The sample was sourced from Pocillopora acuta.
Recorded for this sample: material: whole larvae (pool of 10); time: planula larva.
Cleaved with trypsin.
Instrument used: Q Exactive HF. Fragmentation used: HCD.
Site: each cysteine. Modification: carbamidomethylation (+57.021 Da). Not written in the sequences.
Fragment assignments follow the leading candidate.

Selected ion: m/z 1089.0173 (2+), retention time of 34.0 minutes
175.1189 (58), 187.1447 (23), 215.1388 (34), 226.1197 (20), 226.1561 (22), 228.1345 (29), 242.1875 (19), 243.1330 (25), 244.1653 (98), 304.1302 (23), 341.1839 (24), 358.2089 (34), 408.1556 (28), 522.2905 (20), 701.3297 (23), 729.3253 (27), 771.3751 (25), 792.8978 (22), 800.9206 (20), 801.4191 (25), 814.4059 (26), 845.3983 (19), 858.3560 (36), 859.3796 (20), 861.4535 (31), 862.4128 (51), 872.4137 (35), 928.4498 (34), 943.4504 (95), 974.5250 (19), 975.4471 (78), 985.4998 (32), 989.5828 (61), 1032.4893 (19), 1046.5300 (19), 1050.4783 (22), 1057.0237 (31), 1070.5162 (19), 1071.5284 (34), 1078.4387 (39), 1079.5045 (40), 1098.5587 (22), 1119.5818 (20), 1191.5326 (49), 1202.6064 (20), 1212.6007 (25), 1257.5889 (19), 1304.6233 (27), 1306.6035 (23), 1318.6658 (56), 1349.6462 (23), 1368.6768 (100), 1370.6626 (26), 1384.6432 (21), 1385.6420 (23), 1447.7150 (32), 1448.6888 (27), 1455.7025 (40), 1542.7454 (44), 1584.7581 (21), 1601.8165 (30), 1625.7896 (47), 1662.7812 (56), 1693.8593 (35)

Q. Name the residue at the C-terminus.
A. R (arginine).

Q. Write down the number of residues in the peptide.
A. Residues: 18.

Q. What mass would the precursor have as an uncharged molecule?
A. That works out to 2176.020 Da: (m/z − 1.00728) × 2.

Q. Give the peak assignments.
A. y1 +R (175.12), y7 (861.45), y8 +I (974.53), y11 +PCH (1368.68), y12 +S (1455.70), y13 +S (1542.75), y14++ +M[+15.9949] (845.40), y16++ +PY (975.45), y17++ +N (1032.49), b2 +IN (228.13), y16-CH4SO++ (943.45), int. PYM[+15.9949] (408.16)

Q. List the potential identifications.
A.
- INPYM[+15.9949]SSPCHIEMILAER, probability 0.98
Probably mixed in: FLDDTHEGYIITSYYNPK (2+), giving y2 (244.17), y3 (358.21), b6 (729.33), y7 (872.41), y8 (985.50), b10 (1191.53), b11 (1304.62), y11 (1318.67), y12 (1447.72)